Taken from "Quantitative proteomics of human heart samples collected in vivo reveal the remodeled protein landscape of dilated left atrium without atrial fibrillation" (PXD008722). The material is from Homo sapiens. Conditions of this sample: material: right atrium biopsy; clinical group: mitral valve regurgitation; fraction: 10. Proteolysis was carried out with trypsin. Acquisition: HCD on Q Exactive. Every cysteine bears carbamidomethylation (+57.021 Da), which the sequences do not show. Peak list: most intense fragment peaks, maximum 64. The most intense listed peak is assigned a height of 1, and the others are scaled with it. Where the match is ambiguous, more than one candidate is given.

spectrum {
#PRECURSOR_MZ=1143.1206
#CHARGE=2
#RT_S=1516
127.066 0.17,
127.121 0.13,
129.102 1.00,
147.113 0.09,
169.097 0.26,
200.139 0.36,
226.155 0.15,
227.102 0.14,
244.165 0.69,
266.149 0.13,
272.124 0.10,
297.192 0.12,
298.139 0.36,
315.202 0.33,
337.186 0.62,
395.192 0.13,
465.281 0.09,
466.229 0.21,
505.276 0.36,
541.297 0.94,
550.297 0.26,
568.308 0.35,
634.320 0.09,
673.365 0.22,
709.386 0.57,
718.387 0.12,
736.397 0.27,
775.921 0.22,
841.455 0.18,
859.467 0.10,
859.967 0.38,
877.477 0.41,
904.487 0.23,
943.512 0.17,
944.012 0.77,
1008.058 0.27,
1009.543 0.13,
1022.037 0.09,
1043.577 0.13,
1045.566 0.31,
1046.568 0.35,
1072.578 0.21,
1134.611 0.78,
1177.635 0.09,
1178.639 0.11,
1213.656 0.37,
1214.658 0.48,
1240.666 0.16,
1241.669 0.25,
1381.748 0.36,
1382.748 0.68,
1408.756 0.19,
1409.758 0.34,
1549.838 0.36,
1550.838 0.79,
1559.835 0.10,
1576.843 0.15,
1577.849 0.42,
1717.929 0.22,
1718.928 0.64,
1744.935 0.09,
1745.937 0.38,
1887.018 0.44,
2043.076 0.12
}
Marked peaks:
- y1 +K, 147.11
- y2 +P, 244.17
- y3 +A, 315.20
- y5 +PE, 541.30
- y7 +PA, 709.39
- y9 +PA, 877.48
- y11 +PA, 1045.57
- y13 +PA, 1213.66
- y15 +PA, 1381.75
- y17 +PA, 1549.84
- y19 +PA, 1717.93
- y19++, 859.47
- y21++ +PA, 943.51
- b3 +EAA, 272.12
- b6 +KPA, 568.31
- b8 +PA, 736.40
- b10 +PA, 904.49
- b12 +PA, 1072.58
- b14 +PA, 1240.67
- b16 +PA, 1408.76
- b18 +PA, 1576.84
- b20 +PA, 1744.94
- y1-H2O, 129.10
- y2-H2O, 226.16
- y3-H2O, 297.19
- b6-H2O, 550.30
- b8-H2O, 718.39
- prec-NH3++, 1134.61
- internal-PA, 169.10
- internal-AK, 200.14
- internal-PE, 227.10
- internal-PAP, 266.15
- internal-APE, 298.14
- internal-PAPA, 337.19
- internal-PAPE, 395.19
- internal-PAPEA, 466.23
- internal-PAPAPA, 505.28
- y11 isotope, 1046.57
- y13 isotope, 1214.66
Putative IDs:
1. EAAKPAPAPAPAPAPAPAPAPEAPK [near certain]
Modified residues: none
Molecular formula: C105H165N27O30
Bond coverage: 13 of 24
Observed mass: 2284.227 Da
Order not shown by the fragments: E1-A3, P5-A6, P7-A8, P9-A10, P11-A12, P13-A14, P15-A16, P17-A18, P19-A20, P21-E22